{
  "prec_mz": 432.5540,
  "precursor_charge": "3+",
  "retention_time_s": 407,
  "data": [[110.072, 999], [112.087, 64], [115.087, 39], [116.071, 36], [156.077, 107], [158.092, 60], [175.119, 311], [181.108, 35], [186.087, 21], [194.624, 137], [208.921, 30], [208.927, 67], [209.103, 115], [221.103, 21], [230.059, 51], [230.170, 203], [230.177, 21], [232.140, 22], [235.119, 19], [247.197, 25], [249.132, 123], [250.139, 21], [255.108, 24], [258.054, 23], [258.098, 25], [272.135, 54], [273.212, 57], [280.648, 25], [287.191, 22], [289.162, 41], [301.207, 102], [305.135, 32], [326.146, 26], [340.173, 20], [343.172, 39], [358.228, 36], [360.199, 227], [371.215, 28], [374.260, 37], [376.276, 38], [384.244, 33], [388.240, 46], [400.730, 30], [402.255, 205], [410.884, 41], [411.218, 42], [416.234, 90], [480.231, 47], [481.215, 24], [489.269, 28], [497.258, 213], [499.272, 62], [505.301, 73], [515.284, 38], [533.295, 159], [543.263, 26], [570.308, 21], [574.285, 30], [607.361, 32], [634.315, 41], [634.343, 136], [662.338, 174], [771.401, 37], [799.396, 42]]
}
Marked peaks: y1 +R at 175.119; y2 +N at 289.162; y3 +A at 360.199; y4 +H at 497.258; y4²⁺ at 249.132; y5 +H at 634.315; b1 +[+229.1629]-A at 301.207; b2 +T at 402.255; b3 +M at 533.295; b4 +E at 662.338; b5 +H at 799.396; y1-NH3 at 158.092; y2-NH3 at 272.135; y3-NH3 at 343.172; y4-NH3 at 480.231; b2-H2O at 384.244; b3-H2O at 515.284; a1 at 273.212; a2 at 374.260; a3 at 505.301; a4 at 634.343; a5 at 771.401; internal-HA-CO at 181.108; internal-AN at 186.087; internal-HA at 209.103; H immonium at 110.072; R-NH3 immonium at 112.087; intact tag at 230.170
Interpretation: [+229.1629]-ATMEHHANR
Conf.: very strong, 99%
Next best: none
Modified residues: a TMT 6/10/11-plex tag on the N-terminus
Molecular formula: C50[13C]4H87N18[15N]O16S
Monoisotopic mass: 1294.6403 Da
Error: -0.1 ppm
Cleavages seen: 8 of 8
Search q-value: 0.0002
Source protein: [Pyruvate dehydrogenase (acetyl-transferring)] kinase isozyme 1, mitochondrial (PDK1, Q15118)
Observed mass: 1294.640 Da
Order not shown by the fragments: none

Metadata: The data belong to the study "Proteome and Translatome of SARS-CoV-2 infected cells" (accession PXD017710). The biological material was derived from Homo sapiens. Experimental condition: run type: fraction series; material: cells; fraction: 3. Digestion enzyme: trypsin. Fragmentation was carried out by HCD, with Q Exactive HF as the instrument.